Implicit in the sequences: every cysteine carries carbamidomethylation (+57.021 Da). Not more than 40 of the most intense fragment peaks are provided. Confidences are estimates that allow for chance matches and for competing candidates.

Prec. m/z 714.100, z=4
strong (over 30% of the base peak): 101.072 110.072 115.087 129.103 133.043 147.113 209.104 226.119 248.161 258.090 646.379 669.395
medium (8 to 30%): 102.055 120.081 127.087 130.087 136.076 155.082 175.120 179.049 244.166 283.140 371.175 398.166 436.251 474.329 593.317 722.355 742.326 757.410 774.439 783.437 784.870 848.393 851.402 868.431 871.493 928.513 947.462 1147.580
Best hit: AHLRDEEKSCPCLAQEGPQGDLLTK selected as M+1 (prob. 90%)
Elemental formula: C118H194N36O42S2; From protein: Granulysin (GNLY, P22749); Location: 34-58
Marked peaks: {"129.10": "y1-H2O", "646.38": "y6", "101.07": "immonium Q", "133.04": "immonium C(cam)", "248.16": "y2", "209.10": "b2", "226.12": "internal-PQ", "258.09": "internal-CP", "147.11": "y1", "110.07": "immonium H", "928.51": "y9", "436.25": "y8++", "851.40": "b7", "871.49": "y8", "757.41": "y7-NH3", "474.33": "y4", "398.17": "internal-PQGD", "130.09": "y1-NH3", "102.06": "immonium E", "127.09": "internal-GP-CO", "155.08": "internal-GP", "283.14": "internal-GPQ", "371.18": "internal-PCL", "742.33": "b12++", "722.36": "b6", "774.44": "y7", "593.32": "b5"}

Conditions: The biological source of the sample is Homo sapiens. The sample: material: peripheral blood mononuclear cells; treatment: inflammatory stimulation; extract: nuclear proteins; method: Q Exactive LC-MS/MS. Proteins were proteolysed with trypsin. Acquired with HCD fragmentation.